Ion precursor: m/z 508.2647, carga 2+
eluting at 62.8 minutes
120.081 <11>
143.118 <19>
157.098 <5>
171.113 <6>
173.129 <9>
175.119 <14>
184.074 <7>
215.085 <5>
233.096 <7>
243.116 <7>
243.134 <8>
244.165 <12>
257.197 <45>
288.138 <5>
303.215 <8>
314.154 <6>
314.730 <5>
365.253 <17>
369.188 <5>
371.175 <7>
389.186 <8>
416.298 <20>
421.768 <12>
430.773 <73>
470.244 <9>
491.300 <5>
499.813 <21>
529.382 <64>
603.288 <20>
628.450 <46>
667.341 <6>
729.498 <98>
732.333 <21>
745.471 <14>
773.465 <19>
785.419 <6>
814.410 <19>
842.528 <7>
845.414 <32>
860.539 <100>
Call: AVIESFVNH (very likely)
Mods: none
Calculated monoisotopic mass: 1014.5134 Da
Explained intensity: 14%
Bond coverage: 4 of 8
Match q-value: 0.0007
Observed mass: 1014.515 Da
Residues the ladder does not order: A1-V2, S5-F6, V7-H9
Interpreted peaks:
120.081,imm F
143.118,a2
171.113,b2
369.188,y3
603.288,y5
732.333,y6
845.414,y7
Likely co-fragmented peptide: GVMTVLIKR (2+, m/z 508.82): b2 157.098, y1 175.119, b3 288.138, y2 303.215, b4 389.186, y3 416.298, y4 529.382, y5 628.450, y6 729.498, y7 860.539

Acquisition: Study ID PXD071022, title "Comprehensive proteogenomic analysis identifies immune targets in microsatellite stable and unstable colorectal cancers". In terms of species, the sample is from Homo sapiens. Conditions of this sample: material: primary tumor tissue (colon); clinical group: gastrointestinal stromal tumor; extract: HLA class I peptides (W6/32 immunoprecipitation). No protease was added before measurement. Mass spectrometer: Orbitrap Ascend.